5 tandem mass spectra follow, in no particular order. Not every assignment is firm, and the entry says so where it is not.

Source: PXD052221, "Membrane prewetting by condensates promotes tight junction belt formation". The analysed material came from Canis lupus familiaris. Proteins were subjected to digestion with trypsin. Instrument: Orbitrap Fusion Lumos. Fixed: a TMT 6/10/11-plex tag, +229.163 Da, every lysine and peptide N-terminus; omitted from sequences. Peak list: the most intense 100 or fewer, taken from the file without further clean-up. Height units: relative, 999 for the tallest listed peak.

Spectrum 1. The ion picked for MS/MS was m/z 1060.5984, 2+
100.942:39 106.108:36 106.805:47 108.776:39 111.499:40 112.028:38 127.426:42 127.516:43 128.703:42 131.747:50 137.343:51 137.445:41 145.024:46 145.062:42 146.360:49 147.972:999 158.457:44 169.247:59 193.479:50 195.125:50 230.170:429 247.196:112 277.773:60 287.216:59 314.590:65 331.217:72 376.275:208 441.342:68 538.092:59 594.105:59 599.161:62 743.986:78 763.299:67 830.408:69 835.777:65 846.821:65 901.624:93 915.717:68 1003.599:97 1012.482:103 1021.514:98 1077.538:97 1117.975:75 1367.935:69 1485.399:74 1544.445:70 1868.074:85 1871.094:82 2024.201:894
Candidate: no peptide assigned

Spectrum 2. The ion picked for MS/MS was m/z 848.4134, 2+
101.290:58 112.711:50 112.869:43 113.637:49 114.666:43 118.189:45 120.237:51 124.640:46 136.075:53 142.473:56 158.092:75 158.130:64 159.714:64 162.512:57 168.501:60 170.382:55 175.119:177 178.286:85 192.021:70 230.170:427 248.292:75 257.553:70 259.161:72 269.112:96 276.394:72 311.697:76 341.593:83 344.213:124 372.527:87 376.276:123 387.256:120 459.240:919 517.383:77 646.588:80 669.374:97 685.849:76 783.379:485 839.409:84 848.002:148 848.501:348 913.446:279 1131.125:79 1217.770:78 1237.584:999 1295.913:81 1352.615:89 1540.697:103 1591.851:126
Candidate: NDPIEDWSSTFR (80%)
Interpreted peaks: 158.092 y1-NH3, 175.119 y1, 230.170 intact tag, 344.213 b1, 459.240 b2, 669.374 b4, 783.379 y6, 839.409 p-H2O(2+), 913.446 b6, 1237.584 y10, 1352.615 y11

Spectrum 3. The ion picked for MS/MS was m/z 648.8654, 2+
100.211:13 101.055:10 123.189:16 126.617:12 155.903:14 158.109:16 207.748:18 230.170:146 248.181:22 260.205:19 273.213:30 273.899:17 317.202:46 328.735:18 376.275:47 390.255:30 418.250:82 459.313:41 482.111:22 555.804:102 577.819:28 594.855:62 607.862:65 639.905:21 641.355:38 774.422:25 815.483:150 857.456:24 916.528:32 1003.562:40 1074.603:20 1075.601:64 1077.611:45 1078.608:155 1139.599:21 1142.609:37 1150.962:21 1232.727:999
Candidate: STPTSAM[Oxidation]K (65%)
Interpreted peaks: 230.170 intact tag, 317.202 b1, 376.275 y1, 390.255 a2, 418.250 b2, 459.313 y2-CH4SO, 774.422 b6, 815.483 y6-CH4SO, 857.456 b7-CH4SO, 916.528 y7-CH4SO

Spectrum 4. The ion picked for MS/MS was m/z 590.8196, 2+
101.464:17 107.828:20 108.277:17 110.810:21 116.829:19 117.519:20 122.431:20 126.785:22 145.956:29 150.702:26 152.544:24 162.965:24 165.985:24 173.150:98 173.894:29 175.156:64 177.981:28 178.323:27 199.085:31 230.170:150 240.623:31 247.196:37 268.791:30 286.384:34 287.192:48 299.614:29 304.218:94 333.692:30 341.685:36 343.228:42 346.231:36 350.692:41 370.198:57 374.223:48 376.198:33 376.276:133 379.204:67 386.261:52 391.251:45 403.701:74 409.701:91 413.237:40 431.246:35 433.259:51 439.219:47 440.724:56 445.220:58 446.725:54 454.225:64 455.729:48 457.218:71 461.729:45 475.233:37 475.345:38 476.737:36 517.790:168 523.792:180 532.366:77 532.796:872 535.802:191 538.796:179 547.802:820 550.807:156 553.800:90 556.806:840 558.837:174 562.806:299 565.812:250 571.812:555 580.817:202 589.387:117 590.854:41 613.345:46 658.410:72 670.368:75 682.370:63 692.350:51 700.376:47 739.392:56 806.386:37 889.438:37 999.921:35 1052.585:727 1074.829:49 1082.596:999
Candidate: unknown

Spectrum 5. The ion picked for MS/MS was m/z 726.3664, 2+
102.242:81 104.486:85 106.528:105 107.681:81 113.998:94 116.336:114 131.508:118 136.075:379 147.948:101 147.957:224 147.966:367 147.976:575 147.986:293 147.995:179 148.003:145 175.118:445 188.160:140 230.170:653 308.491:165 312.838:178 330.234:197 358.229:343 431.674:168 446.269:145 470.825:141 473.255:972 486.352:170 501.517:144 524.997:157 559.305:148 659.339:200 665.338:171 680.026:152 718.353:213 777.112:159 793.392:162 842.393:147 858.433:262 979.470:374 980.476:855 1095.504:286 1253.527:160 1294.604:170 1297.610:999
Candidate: QDWQAYQQR (85%)
Molecular formula: C61[13C]4H95N18[15N]O19
Error: +1.8 ppm
Matched intensity: 36%
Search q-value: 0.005
Stretches of unproven order: Y6-Q8
Interpreted peaks: 136.075 Imm-Y, 175.118 y1, 230.170 intact tag, 330.234 a1, 358.229 b1, 473.255 b2, 659.339 b3, 665.338 y5, 793.392 y6, 858.433 b5, 979.470 y7